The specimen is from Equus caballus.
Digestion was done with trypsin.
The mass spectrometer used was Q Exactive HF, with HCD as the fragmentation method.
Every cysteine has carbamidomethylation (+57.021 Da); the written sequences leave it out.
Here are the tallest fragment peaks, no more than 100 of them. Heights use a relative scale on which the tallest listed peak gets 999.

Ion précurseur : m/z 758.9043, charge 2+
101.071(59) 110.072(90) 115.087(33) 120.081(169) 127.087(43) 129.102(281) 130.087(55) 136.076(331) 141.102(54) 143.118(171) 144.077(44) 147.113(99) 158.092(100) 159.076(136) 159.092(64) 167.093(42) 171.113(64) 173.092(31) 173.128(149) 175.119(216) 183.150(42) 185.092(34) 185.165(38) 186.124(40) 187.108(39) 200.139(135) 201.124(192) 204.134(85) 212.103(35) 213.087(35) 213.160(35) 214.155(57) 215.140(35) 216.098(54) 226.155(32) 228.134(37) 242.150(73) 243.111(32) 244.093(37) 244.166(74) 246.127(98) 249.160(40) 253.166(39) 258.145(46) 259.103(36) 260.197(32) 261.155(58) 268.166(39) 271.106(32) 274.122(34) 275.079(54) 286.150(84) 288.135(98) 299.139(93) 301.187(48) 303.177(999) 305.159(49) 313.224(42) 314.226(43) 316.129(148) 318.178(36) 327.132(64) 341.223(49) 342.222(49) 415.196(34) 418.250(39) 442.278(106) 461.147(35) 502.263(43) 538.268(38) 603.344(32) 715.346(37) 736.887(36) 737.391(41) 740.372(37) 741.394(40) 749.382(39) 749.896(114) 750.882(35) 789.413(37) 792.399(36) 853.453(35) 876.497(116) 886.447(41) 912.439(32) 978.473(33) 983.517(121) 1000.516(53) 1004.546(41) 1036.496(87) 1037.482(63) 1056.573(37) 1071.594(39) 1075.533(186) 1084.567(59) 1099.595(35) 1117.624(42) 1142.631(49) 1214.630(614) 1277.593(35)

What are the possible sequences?
ATIRPWGAFVDQR
Confidence: firm, 99%

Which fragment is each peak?
101.071 = Q immonium, 120.081 = F immonium, 158.092 = y1-NH3, 159.092 = W immonium, 173.092 = b2, 175.119 = y1, 268.166 = b3-H2O, 286.150 = y2-NH3, 303.177 = y2, 442.278 = b4, 538.268 = y9++, 749.896 = precursor-H2O++, 792.399 = y7, 978.473 = y8, 983.517 = b9-NH3, 1075.533 = y9, 1099.595 = b10, 1214.630 = b11